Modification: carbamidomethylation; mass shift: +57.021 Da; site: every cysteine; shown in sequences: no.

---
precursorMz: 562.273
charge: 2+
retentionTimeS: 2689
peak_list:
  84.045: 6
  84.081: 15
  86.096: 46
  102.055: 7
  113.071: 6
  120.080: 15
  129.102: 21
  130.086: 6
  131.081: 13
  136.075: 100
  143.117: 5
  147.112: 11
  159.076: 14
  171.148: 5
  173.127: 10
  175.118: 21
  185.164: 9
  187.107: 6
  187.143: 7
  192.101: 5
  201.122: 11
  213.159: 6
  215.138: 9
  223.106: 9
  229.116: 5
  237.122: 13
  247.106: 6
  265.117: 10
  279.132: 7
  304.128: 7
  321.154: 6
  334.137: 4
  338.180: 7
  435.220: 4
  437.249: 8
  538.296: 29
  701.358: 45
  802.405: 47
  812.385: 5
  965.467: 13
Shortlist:
* ASYTYTVYR | firm, 99%
Modified residues: none; Explained intensity: 62%; Cleavages seen: 7 of 8; Cleavage: one end was not made by the enzyme; Order taken from the database: A1-S2
Explained peaks: a2 131.081, Y immonium 136.075, b2 159.076, internal TV-CO 173.127, y1 175.118, internal TV 201.122, internal YT-CO 237.122, internal YT-H2O 247.106, internal YT 265.117, b3-H2O 304.128, y2-NH3 321.154, y2 338.180, y3 437.249, y4 538.296, y5 701.358, y6 802.405, y7 965.467

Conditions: Protease used: trypsin. The fragmentation method was HCD, and the measurements were made on Q Exactive Plus.